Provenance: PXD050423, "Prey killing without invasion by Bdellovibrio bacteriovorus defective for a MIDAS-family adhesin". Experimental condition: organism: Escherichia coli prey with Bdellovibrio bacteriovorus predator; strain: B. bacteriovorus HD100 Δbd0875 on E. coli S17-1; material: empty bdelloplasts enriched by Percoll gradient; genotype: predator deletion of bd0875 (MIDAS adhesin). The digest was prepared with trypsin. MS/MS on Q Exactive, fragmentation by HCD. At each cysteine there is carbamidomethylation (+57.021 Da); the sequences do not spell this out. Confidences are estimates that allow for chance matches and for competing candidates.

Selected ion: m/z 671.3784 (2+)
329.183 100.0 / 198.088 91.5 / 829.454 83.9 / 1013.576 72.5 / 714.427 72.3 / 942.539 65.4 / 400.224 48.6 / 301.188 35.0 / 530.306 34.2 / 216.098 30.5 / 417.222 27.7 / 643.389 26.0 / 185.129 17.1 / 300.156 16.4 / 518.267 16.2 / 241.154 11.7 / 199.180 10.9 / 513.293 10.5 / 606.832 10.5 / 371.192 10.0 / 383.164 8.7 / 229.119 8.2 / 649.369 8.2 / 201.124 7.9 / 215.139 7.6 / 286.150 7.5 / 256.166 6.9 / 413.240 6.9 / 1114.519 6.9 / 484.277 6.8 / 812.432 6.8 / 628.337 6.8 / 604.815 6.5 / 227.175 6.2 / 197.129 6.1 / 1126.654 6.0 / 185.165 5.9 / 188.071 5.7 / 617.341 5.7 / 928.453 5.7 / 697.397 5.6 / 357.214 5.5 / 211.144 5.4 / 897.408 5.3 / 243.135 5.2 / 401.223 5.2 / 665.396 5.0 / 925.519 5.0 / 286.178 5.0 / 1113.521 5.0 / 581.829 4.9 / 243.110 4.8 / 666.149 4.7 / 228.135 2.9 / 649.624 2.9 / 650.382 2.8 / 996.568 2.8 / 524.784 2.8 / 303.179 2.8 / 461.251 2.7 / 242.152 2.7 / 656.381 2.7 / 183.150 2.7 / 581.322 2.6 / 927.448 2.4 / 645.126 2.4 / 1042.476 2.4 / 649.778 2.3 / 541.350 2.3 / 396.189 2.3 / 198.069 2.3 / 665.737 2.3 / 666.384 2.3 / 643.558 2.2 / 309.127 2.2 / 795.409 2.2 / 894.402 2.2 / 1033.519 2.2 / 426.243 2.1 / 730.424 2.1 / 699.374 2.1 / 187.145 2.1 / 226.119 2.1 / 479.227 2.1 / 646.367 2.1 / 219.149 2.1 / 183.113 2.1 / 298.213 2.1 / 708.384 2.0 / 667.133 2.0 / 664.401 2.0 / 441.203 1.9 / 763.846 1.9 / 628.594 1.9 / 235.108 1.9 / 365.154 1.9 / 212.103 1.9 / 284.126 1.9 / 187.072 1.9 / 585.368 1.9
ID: [Carbamyl]-TALAIDAIINQR, probability 90%
Chemical formula: C57H100N18O19
Share of listed intensity explained: 75%
Backbone bonds with an ion: 9 of 11
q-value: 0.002
Fragment annotation:
ion	m/z
y2	303.18
y3	417.22
y4	530.31
y5	643.39
y6	714.43
y7	829.45
y8	942.54
y9	1013.58
y10	1126.65
b2	216.10
b3	329.18
b4	400.22
b6	628.34
b7	699.37
y2-NH3	286.15
y6-NH3	697.40
y7-NH3	812.43
b2-H2O	198.09
a3	301.19
AL internal	185.13
DA internal	187.07
II-CO internal	199.18
ID-CO internal	201.12
II internal	227.18
IN internal	228.14
ID internal	229.12
NQ internal	243.11
ALA internal	256.17
LAI internal	298.21
AID internal	300.16
AIDA internal	371.19
LAID internal	413.24